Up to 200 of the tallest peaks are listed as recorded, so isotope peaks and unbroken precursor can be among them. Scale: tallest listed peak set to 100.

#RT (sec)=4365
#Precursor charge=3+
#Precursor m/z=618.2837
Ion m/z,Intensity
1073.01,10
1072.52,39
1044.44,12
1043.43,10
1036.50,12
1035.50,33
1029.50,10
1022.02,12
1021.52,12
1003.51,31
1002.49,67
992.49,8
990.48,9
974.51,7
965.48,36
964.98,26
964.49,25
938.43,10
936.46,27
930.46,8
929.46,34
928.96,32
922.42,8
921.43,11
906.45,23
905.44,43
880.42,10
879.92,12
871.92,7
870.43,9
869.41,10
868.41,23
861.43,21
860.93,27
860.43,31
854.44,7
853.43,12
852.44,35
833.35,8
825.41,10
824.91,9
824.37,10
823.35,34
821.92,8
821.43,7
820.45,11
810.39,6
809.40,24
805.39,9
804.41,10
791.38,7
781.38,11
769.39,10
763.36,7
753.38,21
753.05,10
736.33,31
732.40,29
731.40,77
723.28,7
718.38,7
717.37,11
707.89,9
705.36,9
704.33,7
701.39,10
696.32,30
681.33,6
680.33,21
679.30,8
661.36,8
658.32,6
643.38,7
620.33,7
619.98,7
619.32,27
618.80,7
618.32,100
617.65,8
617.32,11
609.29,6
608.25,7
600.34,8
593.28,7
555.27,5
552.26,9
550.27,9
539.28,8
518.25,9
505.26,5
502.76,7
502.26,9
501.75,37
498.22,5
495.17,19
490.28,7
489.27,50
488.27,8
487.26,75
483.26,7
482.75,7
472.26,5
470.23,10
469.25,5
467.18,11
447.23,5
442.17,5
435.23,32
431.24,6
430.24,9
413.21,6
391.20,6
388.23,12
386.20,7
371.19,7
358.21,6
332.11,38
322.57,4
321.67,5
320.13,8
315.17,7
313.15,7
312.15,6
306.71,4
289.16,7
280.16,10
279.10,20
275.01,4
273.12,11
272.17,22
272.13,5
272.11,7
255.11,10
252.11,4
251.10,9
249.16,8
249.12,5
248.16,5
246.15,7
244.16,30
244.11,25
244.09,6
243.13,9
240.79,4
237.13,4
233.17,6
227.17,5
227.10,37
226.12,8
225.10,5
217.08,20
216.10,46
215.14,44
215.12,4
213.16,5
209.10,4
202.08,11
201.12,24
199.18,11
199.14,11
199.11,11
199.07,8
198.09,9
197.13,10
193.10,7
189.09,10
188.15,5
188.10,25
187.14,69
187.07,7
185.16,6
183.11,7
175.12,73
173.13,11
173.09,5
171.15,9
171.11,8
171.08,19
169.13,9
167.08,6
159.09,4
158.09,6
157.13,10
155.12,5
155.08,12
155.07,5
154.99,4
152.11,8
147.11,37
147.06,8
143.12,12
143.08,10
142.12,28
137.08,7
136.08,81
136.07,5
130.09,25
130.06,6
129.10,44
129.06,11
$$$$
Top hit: TDDYLDQPC[Propionamide]LETVNR - high
Modified residues: propionamide on C9
Chemical formula: C77H121N21O30S
Theoretical neutral mass: 1851.8309 Da
Intensity explained: 22%
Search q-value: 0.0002
From protein: Rab GDP dissociation inhibitor alpha (GDI1, P31150)
Protein's organism: Homo sapiens
Precursor neutral mass: 1851.829 Da
Stretches of unproven order: T1-D2, L10-E11
Ion assignments: 136.08 imm(Y), 731.40 y6, 175.12 y1, 1002.49 y8, 489.27 y4, 905.44 y7, 332.11 b3, 501.75 y8^2, 732.40 y6 iso1, 906.45 y7 iso1, 217.08 b2, 495.17 b4, 388.23 y3, 467.18 a4, 189.09 a2, 502.26 y8^2 iso1, 199.07 b2-H2O, 289.16 y2, 490.28 y4 iso1, 723.28 b6, 315.17 TVN internal, 608.25 b5, 502.76 y8^2 iso2, 137.08 imm(Y) iso1, 158.09 y1-NH3, 272.13 y2-NH3

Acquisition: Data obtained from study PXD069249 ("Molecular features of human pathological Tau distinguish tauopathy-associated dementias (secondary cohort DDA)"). Biological source: Homo sapiens. Pathological Tau was isolated from post-mortem brain tissue of people with different tauopathies to find disease-specific molecular features. This subset compares progressive supranuclear palsy, corticobasal degeneration and Pick's disease in one brain region (Brodmann area 39). Brain homogenised, sarkosyl-insoluble fraction isolated, FASP digestion with trypsin, C18 desalting; nanoLC (120 min gradient, C18) on Q Exactive, label-free DDA with HCD. Sample details: material: brain tissue, Brodmann area 39; extract: sarkosyl-insoluble fraction; clinical group: progressive supranuclear palsy. Proteins were cut into peptides with trypsin. Which instrument and fragmentation? Q Exactive HF and HCD.